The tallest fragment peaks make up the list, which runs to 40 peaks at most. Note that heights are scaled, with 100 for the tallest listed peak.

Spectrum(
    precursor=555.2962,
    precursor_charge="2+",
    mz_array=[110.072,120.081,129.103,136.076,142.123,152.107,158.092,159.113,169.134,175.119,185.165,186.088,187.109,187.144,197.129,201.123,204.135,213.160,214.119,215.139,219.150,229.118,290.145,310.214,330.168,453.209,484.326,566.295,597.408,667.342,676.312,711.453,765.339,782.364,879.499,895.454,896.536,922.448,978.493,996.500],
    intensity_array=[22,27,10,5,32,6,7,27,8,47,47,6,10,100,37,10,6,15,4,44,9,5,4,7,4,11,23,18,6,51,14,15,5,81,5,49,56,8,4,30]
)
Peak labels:
- 187.14: a2
- 782.36: y6
- 667.34: y5
- 895.45: y7
- 175.12: y1
- 215.14: b2
- 197.13: b2-H2O
- 996.50: y8
- 566.30: y4
- 453.21: y3
- 201.12: int LN[Deamidated]-CO
- 310.21: b3-H2O
- 158.09: y1-NH3
- 136.08: immonium Y
- 229.12: int LN[Deamidated]
- 765.34: y6-NH3
- 978.49: y8-H2O
- 330.17: int TLN[Deamidated]
- 290.15: y2
Assignment: ITLN[Deamidated]TLYDR
Confidence: 0.99
Modified residues: deamidation on N4; Monoisotopic mass: 1108.5764 Da; Precursor mass error: +1.3 ppm; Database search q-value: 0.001; Protein: Aryl-phospho-beta-D-glucosidase BglH (bglH, P40740); Protein's organism: Bacillus subtilis; Observed mass: 1108.578 Da; Order not fixed by the main ion series: none

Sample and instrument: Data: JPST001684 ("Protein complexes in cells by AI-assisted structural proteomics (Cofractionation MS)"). Source species: Bacillus subtilis subsp. subtilis str. 168. The sample: strain: 168. The proteins had been digested by trypsin. These spectra were measured on Q Exactive.